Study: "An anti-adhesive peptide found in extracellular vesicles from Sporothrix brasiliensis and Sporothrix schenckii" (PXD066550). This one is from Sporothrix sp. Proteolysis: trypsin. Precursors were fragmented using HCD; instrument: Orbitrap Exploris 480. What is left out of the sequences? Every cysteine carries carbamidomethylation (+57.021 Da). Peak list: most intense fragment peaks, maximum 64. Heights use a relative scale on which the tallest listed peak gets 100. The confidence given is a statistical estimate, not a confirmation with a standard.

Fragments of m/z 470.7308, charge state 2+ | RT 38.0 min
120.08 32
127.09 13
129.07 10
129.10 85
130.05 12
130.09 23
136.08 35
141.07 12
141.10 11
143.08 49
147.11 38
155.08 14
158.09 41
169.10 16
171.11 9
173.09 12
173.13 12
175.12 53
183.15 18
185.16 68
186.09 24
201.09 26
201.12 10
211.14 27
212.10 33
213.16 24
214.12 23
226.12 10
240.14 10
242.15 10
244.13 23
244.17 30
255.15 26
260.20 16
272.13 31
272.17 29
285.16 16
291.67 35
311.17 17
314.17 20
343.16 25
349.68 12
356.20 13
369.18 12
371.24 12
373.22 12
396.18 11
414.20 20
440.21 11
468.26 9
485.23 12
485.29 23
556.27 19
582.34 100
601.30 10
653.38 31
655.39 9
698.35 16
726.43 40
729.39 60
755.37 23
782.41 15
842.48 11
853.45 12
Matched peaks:
ion	m/z
immonium F	120.08
y1-H2O	129.10
y1-NH3	130.09
immonium Y	136.08
y1	147.11
a2	158.09
b2	186.09
y6²⁺	349.68
y5	601.30
y6	698.35
y7	755.37
Interpretation: NAGPGSYFK [98%]
Elemental formula: C43H61N11O13
Error: +2.1 ppm
Intensity explained: 22%
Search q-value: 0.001
Order not shown by the fragments: N1-A2, G5-F8
Probable second peptide in the scan: AAAAEAAAEAPNVPR (3+, m/z 470.25): b2 143.08, y1 175.12, b3 214.12, y2 272.17, b4 285.16, y3 371.24, b5 414.20, y4 485.29, b7 556.27, y5 582.34, y6 653.38, y8 853.45